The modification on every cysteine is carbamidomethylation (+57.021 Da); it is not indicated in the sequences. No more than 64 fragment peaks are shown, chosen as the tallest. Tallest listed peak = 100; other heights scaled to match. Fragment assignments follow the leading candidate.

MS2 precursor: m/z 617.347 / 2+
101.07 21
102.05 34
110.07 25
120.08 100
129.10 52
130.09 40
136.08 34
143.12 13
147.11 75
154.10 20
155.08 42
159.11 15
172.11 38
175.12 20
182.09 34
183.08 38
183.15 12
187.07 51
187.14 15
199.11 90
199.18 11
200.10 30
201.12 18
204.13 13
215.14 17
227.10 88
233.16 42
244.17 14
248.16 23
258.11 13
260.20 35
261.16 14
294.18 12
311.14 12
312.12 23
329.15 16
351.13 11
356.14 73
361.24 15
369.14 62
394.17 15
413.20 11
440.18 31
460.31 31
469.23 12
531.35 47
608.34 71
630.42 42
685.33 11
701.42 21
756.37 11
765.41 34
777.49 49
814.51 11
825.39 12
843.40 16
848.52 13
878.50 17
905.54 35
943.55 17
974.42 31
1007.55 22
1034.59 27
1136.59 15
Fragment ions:
147.11 y1 +K
260.20 y2 +I
460.31 y4 +SL
531.35 y5 +A
630.42 y6 +V
777.49 y7 +F
848.52 y8 +A
905.54 y9 +G
1034.59 y10 +E
200.10 b2 +QA
329.15 b3 +E
129.10 y1-H2O
130.09 y1-NH3
182.09 b2-H2O
183.08 b2-NH3
311.14 b3-H2O
312.12 b3-NH3
369.14 b4-NH3
440.18 b5-NH3
685.33 b7-H2O
756.37 b8-H2O
843.40 b9-H2O
101.07 a1
172.11 a2
608.34 precursor-H2O^2+
187.07 int. EG
201.12 int. SL
258.11 int. AEG
102.05 immonium E
120.08 immonium F
Match: QAEGAFVASLIK 99%
Modifications: none; Formula: C56H92N14O17; Calculated monoisotopic mass: 1232.6765 Da; Bonds covered: 9 of 11; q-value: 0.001; Precursor neutral mass: 1232.679 Da; Order not shown by the fragments: Q1-A2, S9-L10

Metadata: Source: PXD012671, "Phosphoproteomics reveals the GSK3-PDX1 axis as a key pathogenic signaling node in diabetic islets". The study's record names Homo sapiens and Mus musculus. The study maps proteome and phosphoproteome remodeling in pancreatic islets of obese diabetic mice versus controls and in human islets chronically exposed to high glucose, to identify signaling nodes such as GSK3-PDX1 that control insulin secretion. Only one human islet run is present here. Recorded for this sample: material: pancreatic islets. The proteins underwent trypsin digestion. Spectra were recorded on Q Exactive using HCD fragmentation.